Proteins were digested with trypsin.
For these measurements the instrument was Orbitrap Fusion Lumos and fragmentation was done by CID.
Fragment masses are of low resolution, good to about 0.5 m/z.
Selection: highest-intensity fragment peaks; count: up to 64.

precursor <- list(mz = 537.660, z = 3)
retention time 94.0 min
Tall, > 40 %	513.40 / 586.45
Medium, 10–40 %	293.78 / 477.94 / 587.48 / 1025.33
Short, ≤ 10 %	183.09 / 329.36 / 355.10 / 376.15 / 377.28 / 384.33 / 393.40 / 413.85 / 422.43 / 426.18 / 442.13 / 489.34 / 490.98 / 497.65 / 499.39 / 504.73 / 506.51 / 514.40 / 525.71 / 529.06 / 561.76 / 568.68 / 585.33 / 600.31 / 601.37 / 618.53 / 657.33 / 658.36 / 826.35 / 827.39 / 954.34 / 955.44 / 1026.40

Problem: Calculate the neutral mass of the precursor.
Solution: A neutral mass of 1609.958 Da follows from (m/z − 1.00728) × 3.

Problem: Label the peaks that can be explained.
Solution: 293.78 is y3++; 329.36 is y4++; 376.15 is y1; 377.28 is y1 isotope; 393.40 is y5++; 413.85 is b5++; 477.94 is b6++; 489.34 is y2; 506.51 is y7++; 513.40 is b7++; 529.06 is b2; 586.45 is y3; 587.48 is y3 isotope; 600.31 is b3; 601.37 is b3 isotope; 618.53 is b9++; 657.33 is y4; 658.36 is y4 isotope; 826.35 is b5; 827.39 is b5 isotope; 954.34 is b6; 955.44 is b6 isotope; 1025.33 is b7; 1026.40 is b7 isotope

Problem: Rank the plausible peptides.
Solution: (tmt)-LWAPEQAPLK(tmt)
How sure: high, 99%

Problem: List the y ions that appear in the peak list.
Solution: y1, y2, y3, y4, y5 and y7.

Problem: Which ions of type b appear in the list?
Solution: b2, b3, b5, b6, b7 and b9.